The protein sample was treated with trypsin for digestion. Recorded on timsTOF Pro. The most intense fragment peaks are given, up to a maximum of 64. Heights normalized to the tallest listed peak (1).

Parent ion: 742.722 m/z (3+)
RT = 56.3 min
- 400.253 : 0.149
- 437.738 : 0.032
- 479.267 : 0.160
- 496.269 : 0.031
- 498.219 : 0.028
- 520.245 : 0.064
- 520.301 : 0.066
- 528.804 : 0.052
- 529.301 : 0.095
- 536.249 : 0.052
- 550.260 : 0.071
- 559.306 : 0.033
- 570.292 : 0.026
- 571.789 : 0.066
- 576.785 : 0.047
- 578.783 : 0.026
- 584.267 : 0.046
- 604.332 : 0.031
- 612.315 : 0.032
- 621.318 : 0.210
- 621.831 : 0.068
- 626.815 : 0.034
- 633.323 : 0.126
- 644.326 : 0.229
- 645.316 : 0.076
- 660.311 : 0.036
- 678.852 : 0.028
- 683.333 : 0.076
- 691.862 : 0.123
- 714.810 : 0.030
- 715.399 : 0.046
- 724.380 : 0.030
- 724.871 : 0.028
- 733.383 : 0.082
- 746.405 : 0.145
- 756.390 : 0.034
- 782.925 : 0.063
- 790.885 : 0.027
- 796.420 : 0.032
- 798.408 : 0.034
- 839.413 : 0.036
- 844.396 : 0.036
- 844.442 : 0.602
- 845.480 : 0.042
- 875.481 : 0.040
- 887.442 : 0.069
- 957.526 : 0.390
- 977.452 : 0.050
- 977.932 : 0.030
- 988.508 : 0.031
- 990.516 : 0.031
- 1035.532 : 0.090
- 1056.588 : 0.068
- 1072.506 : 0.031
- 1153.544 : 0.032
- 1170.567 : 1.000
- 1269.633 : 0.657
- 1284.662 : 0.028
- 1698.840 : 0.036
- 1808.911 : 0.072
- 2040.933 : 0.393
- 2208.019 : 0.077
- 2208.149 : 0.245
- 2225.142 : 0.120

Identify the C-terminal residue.
It is lysine (K).

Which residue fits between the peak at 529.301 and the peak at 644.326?
With a residue mass of 115.027, aspartate (D) matches the gap of 115.025.

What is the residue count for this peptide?
22 residues.

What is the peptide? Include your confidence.
* VGSETIKGDPDAVLTVDEPVGK [0.99]

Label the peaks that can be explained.
400.253 -> y(4); 529.301 -> y(5) +E; 644.326 -> y(6) +D; 844.442 -> y(8) +TV; 957.526 -> y(9) +L; 479.267 -> y(9)++; 1056.588 -> y(10) +V; 528.804 -> y(10)++; 621.831 -> y(12)++ +DA; 756.390 -> y(15)++ +GDP; 1035.532 -> y(20)++; 715.399 -> b(7); 887.442 -> b(9) +GD; 550.260 -> b(11)++ +PD; 1170.567 -> b(12) +A; 1269.633 -> b(13) +V; 691.862 -> b(14)++ +L; 1153.544 -> b(12)-NH3; 576.785 -> b(12)-H2O++; 626.815 -> b(13)-NH3++; 733.383 -> b(15)-H2O++; 782.925 -> b(16)-H2O++; 1808.911 -> b(18)-H2O
Likely also present: AISDYMKDNAQNQLLESER/3 at m/z 742.35, with 633.323 -> y(5); 746.405 -> y(6); 988.508 -> y(8); 2040.933 -> y(17)